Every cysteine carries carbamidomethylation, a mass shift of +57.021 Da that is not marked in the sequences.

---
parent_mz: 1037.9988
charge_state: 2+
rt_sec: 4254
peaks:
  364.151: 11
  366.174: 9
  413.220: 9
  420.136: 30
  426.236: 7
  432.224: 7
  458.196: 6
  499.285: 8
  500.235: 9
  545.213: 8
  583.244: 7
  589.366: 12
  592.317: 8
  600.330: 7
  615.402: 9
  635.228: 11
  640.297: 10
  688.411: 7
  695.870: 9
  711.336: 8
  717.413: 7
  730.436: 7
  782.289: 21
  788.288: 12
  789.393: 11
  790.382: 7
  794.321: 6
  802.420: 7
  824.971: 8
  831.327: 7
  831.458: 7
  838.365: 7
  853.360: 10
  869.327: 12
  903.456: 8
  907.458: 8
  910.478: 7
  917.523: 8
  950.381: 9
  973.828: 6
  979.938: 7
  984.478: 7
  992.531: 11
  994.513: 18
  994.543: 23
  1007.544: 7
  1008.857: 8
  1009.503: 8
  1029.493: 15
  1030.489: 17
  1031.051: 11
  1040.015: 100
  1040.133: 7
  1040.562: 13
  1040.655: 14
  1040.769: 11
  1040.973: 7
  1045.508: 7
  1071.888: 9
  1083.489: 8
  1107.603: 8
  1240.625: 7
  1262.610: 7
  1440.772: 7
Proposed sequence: CMQSQFSVLYNESLQLK, very strong
Modifications: only the fixed ones
Molecular formula: C90H143N23O29S2
Theoretical neutral mass: 2073.9863 Da
Matched intensity: 20%
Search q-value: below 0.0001
From protein: E3 ubiquitin-protein ligase BRE1A (RNF20, Q5VTR2)
Residues: 383-399
Taxon: Homo sapiens
Neutral mass: 2073.983 Da
Order not shown by the fragments: C1-Q3, S4-Q5, E12-K17
What each peak is:
- 420.136: b3
- 635.228: b5
- 717.413: y6
- 782.289: b6
- 831.458: y7
- 869.327: b7
- 950.381: b8-H2O
- 994.513: y8
- 1029.493: parent-NH3^2
- 1107.603: y9
- 1440.772: y12

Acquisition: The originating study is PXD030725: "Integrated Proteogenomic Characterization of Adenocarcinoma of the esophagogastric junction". The sample is from Homo sapiens. Experimental condition: material: esophagogastric junction tissue. For digestion, trypsin was used. What were the spectra measured on? autoflex.